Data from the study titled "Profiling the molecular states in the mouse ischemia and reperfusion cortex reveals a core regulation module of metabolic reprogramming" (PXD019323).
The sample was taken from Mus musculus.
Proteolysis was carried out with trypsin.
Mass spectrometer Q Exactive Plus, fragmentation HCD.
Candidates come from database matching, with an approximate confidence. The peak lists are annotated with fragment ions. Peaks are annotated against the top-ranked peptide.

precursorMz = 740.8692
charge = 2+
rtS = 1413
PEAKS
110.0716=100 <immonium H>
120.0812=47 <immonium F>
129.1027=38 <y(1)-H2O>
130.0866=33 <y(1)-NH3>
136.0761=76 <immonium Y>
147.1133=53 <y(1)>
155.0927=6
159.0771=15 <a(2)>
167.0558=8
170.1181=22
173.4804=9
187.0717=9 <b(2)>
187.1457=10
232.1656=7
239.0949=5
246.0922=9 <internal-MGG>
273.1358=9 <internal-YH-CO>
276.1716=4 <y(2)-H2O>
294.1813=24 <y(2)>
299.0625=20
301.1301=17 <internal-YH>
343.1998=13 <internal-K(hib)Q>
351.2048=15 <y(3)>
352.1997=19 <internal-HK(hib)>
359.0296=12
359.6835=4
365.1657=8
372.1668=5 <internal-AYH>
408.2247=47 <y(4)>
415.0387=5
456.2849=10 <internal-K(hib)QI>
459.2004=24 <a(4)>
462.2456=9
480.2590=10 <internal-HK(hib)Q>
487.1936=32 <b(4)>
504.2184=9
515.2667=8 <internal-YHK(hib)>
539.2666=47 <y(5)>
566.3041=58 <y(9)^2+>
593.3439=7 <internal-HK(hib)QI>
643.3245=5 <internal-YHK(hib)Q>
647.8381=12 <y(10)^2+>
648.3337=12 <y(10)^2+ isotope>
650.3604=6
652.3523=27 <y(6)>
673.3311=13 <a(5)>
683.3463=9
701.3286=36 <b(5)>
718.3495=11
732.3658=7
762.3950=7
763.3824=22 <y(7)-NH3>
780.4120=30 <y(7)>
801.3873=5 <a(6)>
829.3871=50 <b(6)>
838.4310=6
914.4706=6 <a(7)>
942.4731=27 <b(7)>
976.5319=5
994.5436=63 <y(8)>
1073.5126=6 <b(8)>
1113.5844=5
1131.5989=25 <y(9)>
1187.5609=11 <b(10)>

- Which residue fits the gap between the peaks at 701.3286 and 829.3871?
  gap=128.0585; residue=glutamine (Q); residue mass=128.0586

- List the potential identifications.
  1. DAYHK(hib)QIMGGFK (prob. 0.90)

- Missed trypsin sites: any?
  No, none.